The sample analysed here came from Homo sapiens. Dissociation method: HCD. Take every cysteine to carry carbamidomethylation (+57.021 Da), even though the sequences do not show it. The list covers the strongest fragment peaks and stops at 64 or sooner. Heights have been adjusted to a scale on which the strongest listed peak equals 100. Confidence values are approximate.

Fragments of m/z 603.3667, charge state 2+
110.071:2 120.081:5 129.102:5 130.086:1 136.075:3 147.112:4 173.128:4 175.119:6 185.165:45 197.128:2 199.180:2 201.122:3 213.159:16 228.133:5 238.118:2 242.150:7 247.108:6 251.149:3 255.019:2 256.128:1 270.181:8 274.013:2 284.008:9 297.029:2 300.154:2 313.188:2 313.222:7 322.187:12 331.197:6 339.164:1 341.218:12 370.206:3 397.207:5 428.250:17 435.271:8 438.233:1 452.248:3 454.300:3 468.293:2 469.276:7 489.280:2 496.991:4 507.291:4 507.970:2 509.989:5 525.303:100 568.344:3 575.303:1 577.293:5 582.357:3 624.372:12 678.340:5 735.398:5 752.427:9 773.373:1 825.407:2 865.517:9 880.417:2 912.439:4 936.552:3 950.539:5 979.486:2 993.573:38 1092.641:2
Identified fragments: 147.112 (y1) | 331.197 (y3) | 428.250 (y4) | 525.303 (y5) | 624.372 (y6) | 752.427 (y7) | 865.517 (y8) | 936.552 (y9) | 993.573 (y10) | 1092.641 (y11) | 213.159 (b2) | 270.181 (b3) | 341.218 (b4) | 454.300 (b5) | 582.357 (b6) | 129.102 (y1-H2O) | 130.086 (y1-NH3) | 313.188 (y3-H2O) | 507.291 (y5-H2O) | 735.398 (y7-NH3) | 185.165 (a2) | 313.222 (a4) | 197.128 (internal VP) | 228.133 (internal QV) | 242.150 (internal LQ) | 370.206 (internal GALQ)
Potential peptides:
1. IVGALQVPPPSK	0.99
Formula: C56H96N14O15
Bonds covered: 10 of 11
Species: Homo sapiens
Measured neutral mass: 1204.719 Da
Residues the ladder does not order: P10-S11